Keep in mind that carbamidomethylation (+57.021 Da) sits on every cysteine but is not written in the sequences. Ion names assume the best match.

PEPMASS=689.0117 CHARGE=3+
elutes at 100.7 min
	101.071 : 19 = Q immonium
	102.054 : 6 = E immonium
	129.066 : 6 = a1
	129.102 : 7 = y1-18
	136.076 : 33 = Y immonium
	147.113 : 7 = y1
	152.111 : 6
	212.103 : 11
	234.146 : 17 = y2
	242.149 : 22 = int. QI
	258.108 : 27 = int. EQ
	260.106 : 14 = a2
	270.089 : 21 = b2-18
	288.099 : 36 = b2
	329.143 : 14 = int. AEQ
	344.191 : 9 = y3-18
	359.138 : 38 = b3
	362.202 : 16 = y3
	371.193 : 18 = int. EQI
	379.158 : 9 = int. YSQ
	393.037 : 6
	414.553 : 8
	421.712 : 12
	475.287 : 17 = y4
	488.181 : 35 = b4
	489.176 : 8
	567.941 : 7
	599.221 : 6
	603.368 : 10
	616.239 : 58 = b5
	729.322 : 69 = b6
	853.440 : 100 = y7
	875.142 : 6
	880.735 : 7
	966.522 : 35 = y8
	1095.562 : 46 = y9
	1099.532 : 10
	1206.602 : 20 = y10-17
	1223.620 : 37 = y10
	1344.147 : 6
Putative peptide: (ac)-NMAEQIIQEIYSQIQSK, probability 0.99
Modifications: acetylation on the N-terminus | Mass error: -3.1 ppm | Intensity explained: 88% | Bonds covered: 13 of 16 | Protein match: Transketolase (TKT, P29401) | Residues: 265-281

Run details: Sample: Homo sapiens. Proteins were subjected to digestion with trypsin. The experiment used HCD for fragmentation.